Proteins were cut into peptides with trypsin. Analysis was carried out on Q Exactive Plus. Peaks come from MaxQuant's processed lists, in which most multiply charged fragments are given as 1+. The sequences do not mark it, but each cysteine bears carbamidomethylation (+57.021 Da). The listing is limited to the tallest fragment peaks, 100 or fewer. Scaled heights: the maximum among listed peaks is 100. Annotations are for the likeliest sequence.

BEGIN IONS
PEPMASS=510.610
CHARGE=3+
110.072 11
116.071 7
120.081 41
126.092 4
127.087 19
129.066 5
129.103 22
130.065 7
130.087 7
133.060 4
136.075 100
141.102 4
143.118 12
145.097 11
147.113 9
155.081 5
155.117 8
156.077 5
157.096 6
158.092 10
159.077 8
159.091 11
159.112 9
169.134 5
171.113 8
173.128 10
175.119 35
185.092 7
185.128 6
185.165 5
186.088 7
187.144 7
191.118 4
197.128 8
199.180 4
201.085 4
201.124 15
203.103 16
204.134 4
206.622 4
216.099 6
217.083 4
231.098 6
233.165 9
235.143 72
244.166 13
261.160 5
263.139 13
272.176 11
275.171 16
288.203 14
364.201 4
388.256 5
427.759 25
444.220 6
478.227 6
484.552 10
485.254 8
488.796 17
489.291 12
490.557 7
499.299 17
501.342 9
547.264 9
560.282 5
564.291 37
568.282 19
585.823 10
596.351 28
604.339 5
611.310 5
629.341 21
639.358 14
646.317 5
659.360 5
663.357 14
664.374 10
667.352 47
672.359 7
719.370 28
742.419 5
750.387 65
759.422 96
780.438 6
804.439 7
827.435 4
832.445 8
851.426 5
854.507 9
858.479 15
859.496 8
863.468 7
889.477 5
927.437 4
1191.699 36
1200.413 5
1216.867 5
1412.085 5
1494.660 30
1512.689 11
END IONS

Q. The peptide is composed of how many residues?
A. It contains 13 residues.

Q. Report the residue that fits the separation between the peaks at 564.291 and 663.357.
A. Between the peaks lies a gap of 99.066, matching valine (V), for which the residue mass is 99.068.

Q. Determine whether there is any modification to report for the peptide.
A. No modifications to list.

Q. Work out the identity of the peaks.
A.
mz,ion
175.119,y1
564.291,y4
663.357,y5
750.387,y6
863.468,y7
568.282,b5
667.352,b6
780.438,b7
158.092,y1-NH3
547.264,y4-NH3
639.358,a6
120.081,immonium F

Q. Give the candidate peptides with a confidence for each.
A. ERPGQVLSVFQNR
Certainty: very high, 99%
Lower-ranked matches: none